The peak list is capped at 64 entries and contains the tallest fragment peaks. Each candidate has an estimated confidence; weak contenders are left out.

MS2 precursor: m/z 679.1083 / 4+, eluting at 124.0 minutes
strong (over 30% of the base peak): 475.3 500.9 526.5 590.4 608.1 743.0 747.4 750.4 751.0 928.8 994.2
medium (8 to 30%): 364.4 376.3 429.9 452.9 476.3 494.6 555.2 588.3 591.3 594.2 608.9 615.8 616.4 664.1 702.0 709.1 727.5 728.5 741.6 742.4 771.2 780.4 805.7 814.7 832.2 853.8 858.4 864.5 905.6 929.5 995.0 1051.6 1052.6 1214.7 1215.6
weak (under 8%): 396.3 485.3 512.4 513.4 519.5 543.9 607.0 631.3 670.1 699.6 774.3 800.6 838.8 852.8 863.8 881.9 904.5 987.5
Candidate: [TMT6plex]-RYELLFYPGDGSVEMHDVK[TMT6plex]
Match confidence: firm
Other contenders: none close
Chemical formula: C118[13C]8H191N27[15N]2O35S; Calculated monoisotopic mass: 2712.3987 Da; Precursor mass error: +2.0 ppm; Bonds covered: 14 of 18; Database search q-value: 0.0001; Organism: Homo sapiens; Neutral mass: 2712.404 Da
Labelled peaks: 376.3 y1, 475.3 y2, 590.4 y3, 727.5 y4, 364.4 y4++, 858.4 y5, 429.9 y5++, 987.5 y6, 543.9 y7++, 615.8 y9++, 702.0 y11++, 750.4 y12++, 500.9 y12+++, 832.2 y13++, 555.2 y13+++, 905.6 y14++, 396.3 b4++, 904.5 b5, 452.9 b5++, 1051.6 b6, 526.5 b6++, 1214.7 b7, 608.1 b7++, 742.4 b10++, 771.2 b11++, 814.7 b12++, 928.8 b14++, 994.2 b15++, 747.4 b17+++, 607.0 y9-H2O++, 476.3 y2 isotope, 591.3 y3 isotope, 728.5 y4 isotope, 1052.6 b6 isotope

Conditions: Sample source (organism): Homo sapiens. The sample was digested using trypsin. MS2 spectra: CID, acquired on Orbitrap Fusion Lumos. Expect fragment mass errors of up to 0.5 m/z.